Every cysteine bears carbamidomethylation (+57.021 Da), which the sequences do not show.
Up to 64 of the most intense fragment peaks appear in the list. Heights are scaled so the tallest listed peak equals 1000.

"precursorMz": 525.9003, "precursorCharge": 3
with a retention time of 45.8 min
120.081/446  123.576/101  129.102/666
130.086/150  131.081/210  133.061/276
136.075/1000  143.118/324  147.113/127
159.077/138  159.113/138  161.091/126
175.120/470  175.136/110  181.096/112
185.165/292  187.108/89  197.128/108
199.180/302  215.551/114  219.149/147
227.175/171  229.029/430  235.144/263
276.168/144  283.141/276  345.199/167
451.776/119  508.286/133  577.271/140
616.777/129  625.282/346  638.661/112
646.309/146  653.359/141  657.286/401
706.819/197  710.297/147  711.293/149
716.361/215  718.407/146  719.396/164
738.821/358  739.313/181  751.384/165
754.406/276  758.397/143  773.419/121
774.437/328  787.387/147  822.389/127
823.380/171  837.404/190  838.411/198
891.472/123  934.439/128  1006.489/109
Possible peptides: {"VYCM[Oxidation]DHTYTTIR": "99%"}
Modifications: oxidation on M4
Monoisotopic mass: 1574.6857 Da
Explained intensity: 28%
Protein: Rap guanine nucleotide exchange factor 4 (RAPGEF4, Q8WZA2)
Protein's organism: Homo sapiens
Ions assigned: {"136.075": "imm(Y)", "175.120": "y1", "235.144": "a2", "577.271": "y9++", "653.359": "y5", "657.286": "y10++", "706.819": "y11-CH4SO++", "738.821": "y11++", "754.406": "y6", "891.472": "y7", "1006.489": "y8"}

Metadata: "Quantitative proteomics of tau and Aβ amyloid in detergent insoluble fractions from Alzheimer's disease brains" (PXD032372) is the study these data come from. Organism(s): Homo sapiens. Conditions of this sample: material: frontal cortex; clinical group: Alzheimer's disease. The protease used was trypsin. How were the spectra acquired? On Orbitrap Eclipse, using HCD.